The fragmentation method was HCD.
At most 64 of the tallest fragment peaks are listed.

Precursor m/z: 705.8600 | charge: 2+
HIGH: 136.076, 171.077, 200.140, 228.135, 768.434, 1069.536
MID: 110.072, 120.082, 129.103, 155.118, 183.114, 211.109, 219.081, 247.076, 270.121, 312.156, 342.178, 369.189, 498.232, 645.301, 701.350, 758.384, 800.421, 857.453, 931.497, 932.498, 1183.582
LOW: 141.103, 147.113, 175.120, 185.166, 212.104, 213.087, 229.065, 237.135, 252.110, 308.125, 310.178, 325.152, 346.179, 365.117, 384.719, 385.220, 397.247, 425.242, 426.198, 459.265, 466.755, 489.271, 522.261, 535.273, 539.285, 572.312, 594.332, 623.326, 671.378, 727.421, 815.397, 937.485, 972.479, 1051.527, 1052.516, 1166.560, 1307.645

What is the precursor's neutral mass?
1409.705 Da; that is (m/z − 1.00728) times 2.

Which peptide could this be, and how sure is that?
1. NINPDVLFEVHN	confident

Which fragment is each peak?
  270.12 y2
  369.19 y3
  498.23 y4
  645.30 y5
  758.38 y6
  857.45 y7
  972.48 y8
  1069.54 y9
  535.27 y9++
  1183.58 y10
  228.14 b2
  342.18 b3
  252.11 y2-H2O
  1051.53 y9-H2O
  1052.52 y9-NH3
  1166.56 y10-NH3
  211.11 b2-NH3
  325.15 b3-NH3
  200.14 a2
  212.10 NP internal
  213.09 PD internal
  237.14 VH internal
  312.16 PDV internal
  425.24 PDVL internal
  426.20 NPDV internal
  489.27 VLFE internal
  572.31 PDVLF internal
  701.35 PDVLFE internal
  110.07 imm. H
  120.08 imm. F

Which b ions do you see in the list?
b2 and b3.

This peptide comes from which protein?
Ubiquitin-like modifier-activating enzyme 5 (UBA5, Q9GZZ9), residues 137 to 148.